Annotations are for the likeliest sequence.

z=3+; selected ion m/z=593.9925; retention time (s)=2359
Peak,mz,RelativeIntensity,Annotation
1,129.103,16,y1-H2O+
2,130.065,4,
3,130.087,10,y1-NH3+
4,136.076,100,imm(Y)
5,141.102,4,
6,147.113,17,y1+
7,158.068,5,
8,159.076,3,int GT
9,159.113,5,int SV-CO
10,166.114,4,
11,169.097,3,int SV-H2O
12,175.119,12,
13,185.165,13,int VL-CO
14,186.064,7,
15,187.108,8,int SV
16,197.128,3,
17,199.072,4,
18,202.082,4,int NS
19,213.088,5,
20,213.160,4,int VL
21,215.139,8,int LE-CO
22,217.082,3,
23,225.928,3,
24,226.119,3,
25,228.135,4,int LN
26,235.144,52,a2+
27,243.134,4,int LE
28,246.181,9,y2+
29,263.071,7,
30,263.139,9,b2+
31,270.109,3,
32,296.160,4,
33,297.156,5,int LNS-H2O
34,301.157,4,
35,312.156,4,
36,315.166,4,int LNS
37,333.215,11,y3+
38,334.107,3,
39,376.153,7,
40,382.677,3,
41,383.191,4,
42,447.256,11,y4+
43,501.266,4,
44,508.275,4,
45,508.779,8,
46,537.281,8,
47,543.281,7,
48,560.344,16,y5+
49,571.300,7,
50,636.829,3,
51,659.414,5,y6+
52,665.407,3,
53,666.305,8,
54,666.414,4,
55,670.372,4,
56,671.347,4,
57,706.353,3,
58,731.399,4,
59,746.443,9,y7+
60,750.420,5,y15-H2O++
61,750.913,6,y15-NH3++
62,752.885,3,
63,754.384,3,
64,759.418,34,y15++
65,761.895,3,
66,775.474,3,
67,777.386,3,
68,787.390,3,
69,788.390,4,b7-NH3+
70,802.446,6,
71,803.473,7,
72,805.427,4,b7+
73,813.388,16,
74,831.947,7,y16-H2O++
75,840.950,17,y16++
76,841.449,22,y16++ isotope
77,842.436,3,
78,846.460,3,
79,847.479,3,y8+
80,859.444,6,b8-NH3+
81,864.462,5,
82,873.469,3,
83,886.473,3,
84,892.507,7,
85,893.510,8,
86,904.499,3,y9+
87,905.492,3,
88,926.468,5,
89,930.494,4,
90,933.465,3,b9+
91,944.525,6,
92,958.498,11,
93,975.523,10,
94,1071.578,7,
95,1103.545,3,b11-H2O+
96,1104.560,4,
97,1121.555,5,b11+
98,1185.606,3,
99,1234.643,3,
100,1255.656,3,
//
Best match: VYSGRLEAGTSVLNSVK (prob. 99%)
Chemical formula: C77H130N22O26 | Backbone bonds with an ion: 12 of 16 | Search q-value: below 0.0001 | From protein: Elongation factor G (fusA, A0ABY6IAE1) | Species: Streptomyces peucetius | Stretches of unproven order: S3-E7

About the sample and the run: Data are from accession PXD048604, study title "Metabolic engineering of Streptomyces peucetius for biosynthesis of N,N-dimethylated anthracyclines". This one is from Streptomyces peucetius subsp. caesius. The peptides come from proteins digested with trypsin. Fragmentation: HCD; instrument: Q Exactive HF.